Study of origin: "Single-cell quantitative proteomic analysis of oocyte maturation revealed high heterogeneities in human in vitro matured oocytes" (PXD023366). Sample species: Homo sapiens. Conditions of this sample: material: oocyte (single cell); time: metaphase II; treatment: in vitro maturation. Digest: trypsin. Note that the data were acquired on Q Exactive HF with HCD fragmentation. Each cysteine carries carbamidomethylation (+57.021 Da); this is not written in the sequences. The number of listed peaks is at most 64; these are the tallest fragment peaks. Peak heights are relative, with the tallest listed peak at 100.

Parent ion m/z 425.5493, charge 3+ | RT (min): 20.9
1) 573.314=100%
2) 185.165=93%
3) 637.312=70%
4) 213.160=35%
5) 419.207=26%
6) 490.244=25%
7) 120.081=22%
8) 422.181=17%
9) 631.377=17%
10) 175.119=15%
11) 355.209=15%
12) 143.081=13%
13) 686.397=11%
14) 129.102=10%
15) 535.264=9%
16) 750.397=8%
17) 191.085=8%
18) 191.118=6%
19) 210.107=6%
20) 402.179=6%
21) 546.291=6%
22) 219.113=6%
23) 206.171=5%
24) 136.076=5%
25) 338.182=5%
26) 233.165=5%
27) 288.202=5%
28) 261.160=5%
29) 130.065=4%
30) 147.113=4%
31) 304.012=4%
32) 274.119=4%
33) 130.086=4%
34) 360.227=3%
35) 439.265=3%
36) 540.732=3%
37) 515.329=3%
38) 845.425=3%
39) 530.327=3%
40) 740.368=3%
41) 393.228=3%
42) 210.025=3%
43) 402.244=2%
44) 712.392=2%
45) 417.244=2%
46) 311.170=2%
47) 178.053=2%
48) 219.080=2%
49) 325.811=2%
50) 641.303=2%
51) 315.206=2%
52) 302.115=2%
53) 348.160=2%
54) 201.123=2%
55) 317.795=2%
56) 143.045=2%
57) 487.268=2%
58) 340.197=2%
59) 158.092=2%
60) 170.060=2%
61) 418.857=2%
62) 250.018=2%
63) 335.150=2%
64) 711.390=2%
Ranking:
1) DWKPGGVISCR	good, 90%
Modified residues: only the fixed ones
Molecular formula: C55H87N17O16S
Monoisotopic mass: 1273.6237 Da
Error: +1.8 ppm
Matched intensity: 9%
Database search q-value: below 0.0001
Source protein: ATP-dependent RNA helicase DHX58 (DHX58, Q96C10)
Location: 603-613
Observed mass: 1273.626 Da
Annotated peaks:
* 158.092 = y1-NH3+
* 175.119 = y1+
* 274.119 = a2+
* 302.115 = b2+
* 335.150 = y2+
* 422.181 = y3+
* 487.268 = y9++
* 535.264 = y4+
* 641.303 = b6+
* 740.368 = b7+
* 845.425 = y8+
Probably co-isolated: VLFAPM[+15.9949]R, 2+, precursor 425.24. Ions: b2+ 213.160, b3+ 360.227, y3+ 419.207, y4+ 490.244, y5+ 637.312, y6+ 750.397